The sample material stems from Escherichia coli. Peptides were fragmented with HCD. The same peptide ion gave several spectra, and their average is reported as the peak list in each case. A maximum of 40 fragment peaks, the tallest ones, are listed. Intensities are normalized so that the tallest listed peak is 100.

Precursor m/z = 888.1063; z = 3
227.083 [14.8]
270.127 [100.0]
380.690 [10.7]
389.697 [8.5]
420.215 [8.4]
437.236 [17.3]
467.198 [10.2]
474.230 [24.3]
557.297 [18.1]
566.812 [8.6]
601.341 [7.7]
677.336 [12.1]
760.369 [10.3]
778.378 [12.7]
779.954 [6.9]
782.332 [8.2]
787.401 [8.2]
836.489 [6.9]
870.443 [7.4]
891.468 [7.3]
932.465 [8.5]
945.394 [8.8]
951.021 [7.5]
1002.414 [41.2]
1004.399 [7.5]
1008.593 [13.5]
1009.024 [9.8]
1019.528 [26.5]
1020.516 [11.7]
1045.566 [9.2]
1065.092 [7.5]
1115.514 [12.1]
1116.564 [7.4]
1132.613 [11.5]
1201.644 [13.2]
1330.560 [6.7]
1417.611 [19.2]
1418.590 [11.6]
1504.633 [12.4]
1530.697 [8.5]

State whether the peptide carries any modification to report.
Yes, it bears carbamidomethylation on C20.

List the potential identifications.
HGASNPLTLQIISTNIGYFC(cam)NADR
Estimated probability: 99%
Alternative assignments: -

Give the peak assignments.
ion	m/z
y6	782.33
y7	945.39
y8	1002.41
y9	1115.51
y11	1330.56
y12	1417.61
y13	1530.70
b5	467.20
b7	677.34
b8	778.38
b8 2+	389.70
b9	891.47
b10	1019.53
b11	1132.61
b11 2+	566.81
b8-H2O	760.37
b8-H2O 2+	380.69
b9-H2O 2+	437.24
b18-NH3 2+	932.47
b10 iso1	1020.52

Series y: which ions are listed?
y6, y7, y8, y9, y11, y12 and y13.